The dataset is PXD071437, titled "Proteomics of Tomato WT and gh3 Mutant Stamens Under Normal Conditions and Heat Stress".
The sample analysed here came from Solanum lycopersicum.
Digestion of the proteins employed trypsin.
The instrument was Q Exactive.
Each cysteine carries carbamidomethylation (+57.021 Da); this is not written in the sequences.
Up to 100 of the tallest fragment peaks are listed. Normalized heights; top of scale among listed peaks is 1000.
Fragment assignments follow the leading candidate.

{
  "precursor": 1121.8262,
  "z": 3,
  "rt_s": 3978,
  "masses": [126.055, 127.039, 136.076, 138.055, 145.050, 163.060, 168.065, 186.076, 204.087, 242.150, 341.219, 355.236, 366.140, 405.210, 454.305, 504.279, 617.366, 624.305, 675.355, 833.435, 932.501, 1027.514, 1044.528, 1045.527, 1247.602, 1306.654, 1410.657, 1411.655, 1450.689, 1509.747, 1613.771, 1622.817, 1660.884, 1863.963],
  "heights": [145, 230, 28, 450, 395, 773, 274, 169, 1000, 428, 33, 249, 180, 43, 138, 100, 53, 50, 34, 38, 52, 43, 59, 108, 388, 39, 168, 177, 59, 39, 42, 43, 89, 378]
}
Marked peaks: y6 = 675.355 | y8 = 833.435 | y10 = 1044.528 | y12 = 1306.654 | b2 = 242.150 | b3 = 355.236 | b4 = 454.305 | b5 = 617.366 | y10-NH3 = 1027.514 | oxonium HexNAc fragment = 138.055 | oxonium HexNAc-2H2O = 168.065 | oxonium HexNAc-H2O = 186.076 | oxonium HexNAc = 204.087 | oxonium HexHexNAc = 366.140 | Y1++ = 932.501 | Y0 = 1660.884 | Y1 = 1863.963 | QIV internal = 341.219 | QIVY internal = 504.279 | imm Y = 136.076
Matches: {"IQIVYPN[+1702.5813]GTLAMNAR": "fairly confident"}
PTMs: an N-glycan of composition HexNAc2Hex8 on N7
Precursor error: -0.4 ppm
Matched intensity: 59%
Precursor neutral mass: 3362.457 Da
Stretches of unproven order: I1-Q2, P6-N7, G8-T9, L10-R15